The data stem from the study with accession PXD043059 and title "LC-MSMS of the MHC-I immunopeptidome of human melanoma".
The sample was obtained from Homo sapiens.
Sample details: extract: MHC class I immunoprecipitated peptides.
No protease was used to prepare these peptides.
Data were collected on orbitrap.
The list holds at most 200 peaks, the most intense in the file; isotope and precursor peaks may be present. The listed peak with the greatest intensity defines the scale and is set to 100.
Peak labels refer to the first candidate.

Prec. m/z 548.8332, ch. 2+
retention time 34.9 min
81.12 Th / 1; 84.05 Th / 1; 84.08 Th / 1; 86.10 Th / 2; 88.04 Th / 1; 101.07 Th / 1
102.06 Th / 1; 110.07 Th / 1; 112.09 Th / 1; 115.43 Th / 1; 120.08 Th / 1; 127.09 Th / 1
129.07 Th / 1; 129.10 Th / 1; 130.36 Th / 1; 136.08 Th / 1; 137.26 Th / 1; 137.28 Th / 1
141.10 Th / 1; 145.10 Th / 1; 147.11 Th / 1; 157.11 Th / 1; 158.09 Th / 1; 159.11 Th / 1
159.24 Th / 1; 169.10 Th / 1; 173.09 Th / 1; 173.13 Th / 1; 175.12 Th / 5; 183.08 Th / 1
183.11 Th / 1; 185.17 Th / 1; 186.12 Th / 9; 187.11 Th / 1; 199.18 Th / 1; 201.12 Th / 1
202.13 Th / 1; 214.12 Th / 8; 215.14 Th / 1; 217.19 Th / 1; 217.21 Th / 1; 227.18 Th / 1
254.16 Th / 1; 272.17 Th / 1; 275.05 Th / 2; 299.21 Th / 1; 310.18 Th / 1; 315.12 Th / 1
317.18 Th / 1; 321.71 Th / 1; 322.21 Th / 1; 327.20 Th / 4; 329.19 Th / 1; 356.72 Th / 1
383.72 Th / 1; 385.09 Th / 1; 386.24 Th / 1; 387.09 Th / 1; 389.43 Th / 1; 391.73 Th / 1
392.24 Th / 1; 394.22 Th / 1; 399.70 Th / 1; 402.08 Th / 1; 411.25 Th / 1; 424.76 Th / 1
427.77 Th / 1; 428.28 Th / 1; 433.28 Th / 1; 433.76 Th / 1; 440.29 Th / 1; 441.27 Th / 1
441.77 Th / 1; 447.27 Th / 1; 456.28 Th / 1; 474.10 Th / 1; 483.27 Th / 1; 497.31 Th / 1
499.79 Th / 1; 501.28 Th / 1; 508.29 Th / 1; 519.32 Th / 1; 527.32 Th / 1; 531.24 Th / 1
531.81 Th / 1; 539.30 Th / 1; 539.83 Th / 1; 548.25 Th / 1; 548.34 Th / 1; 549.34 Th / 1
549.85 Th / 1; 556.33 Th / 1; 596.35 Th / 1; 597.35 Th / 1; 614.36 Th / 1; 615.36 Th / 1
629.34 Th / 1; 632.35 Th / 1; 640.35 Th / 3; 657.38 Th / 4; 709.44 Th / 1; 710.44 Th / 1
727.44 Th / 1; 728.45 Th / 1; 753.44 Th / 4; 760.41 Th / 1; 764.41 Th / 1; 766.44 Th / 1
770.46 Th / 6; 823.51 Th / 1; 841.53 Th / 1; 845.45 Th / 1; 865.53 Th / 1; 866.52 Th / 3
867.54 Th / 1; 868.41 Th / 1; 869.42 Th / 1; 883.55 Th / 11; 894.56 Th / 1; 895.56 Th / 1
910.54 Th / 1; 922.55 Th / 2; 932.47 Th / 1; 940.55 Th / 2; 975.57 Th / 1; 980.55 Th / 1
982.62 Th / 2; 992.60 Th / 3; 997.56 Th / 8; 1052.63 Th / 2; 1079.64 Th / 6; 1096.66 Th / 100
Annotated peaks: 175.12 y1, 428.28 y3, 556.33 y4, 657.38 y5, 329.19 y5^2, 770.46 y6, 883.55 y7, 982.62 y8, 214.12 b2, 327.20 b3, 440.29 b4, 922.55 b8, 157.11 y1-H2O, 158.09 y1-NH3, 411.25 y3-NH3, 539.30 y4-NH3, 640.35 y5-NH3, 753.44 y6-NH3, 865.53 y7-H2O, 866.52 y7-NH3, 433.28 y7-H2O^2, 433.76 y7-NH3^2, 310.18 b3-NH3, 186.12 a2, 299.21 a3, 539.83 precursor-H2O^2, 1096.66 precursor, 483.27 int. TQPR, 84.05 immonium Q-NH3, 86.10 immonium L/I, 101.07 immonium Q, 112.09 immonium R-NH3
Putative peptide: NVIITQPRR - high
PTMs: none; Molecular formula: C47H85N17O13; Calculated mass: 1095.6513 Da; Source protein: ATP-dependent RNA helicase DHX30 (DHX30, Q7L2E3); Protein positions: 485-493; Taxon: Homo sapiens; Observed mass: 1095.652 Da